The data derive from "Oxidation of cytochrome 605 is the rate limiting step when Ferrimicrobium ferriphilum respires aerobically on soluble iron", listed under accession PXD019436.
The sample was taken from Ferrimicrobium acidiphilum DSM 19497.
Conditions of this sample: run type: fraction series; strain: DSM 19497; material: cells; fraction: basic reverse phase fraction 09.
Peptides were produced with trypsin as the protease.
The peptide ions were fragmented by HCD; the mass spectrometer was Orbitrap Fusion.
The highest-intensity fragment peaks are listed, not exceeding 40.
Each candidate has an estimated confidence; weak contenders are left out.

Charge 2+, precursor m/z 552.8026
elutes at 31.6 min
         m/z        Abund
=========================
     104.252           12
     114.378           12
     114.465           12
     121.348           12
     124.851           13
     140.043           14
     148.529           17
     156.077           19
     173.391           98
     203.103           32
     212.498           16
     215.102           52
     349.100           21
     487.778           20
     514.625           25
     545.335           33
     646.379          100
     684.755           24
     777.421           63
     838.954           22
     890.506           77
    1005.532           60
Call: VDLMTGELVK
Confidence: 0.99
PTMs: none
Chemical formula: C48H85N11O16S
Precursor mass error: +0.9 ppm
Backbone bonds with an ion: 5 of 9
Protein: UvrABC system protein B (uvrB2, A0A0D8FUI3)
Measured neutral mass: 1103.591 Da
Ions assigned:
215.102  b2
545.335  y5
646.379  y6
777.421  y7
890.506  y8
1005.532  y9